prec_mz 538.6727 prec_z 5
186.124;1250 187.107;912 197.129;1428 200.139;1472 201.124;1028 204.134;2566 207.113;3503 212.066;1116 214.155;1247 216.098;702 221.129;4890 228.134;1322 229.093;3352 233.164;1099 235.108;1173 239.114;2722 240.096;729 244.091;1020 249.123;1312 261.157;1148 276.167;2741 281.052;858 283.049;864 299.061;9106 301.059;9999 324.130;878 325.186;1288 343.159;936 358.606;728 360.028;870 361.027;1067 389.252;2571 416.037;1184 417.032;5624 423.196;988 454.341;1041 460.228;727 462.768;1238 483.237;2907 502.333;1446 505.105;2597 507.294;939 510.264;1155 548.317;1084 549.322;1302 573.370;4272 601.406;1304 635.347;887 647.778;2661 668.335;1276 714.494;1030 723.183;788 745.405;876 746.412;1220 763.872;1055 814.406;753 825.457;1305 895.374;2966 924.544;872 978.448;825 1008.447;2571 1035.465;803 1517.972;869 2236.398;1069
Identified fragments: 261.157 -> y2, 389.252 -> y3, 502.333 -> y4, 573.370 -> y5, 825.457 -> y7, 924.544 -> y8, 462.768 -> y8²⁺, 235.108 -> b2, 895.374 -> b7, 1008.447 -> b8, 647.778 -> b11-NH3²⁺, 207.113 -> a2, 324.130 -> internal DHA, 423.196 -> internal VDHA
Peptide matches:
1. AYEHEQHISESINNIVDHAIKNK | 90%
Mass error: +0.6 ppm; Backbone bonds with an ion: 9 of 22; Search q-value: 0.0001; Protein match: Ferritin (AA973_03350, A0A1A9H868); Residues: 90-112; Organism: Helicobacter pylori; Observed mass: 2688.327 Da

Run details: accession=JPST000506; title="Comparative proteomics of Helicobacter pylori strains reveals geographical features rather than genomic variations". Conditions of this sample: organism: Helicobacter pylori. Proteins were cut into peptides with trypsin.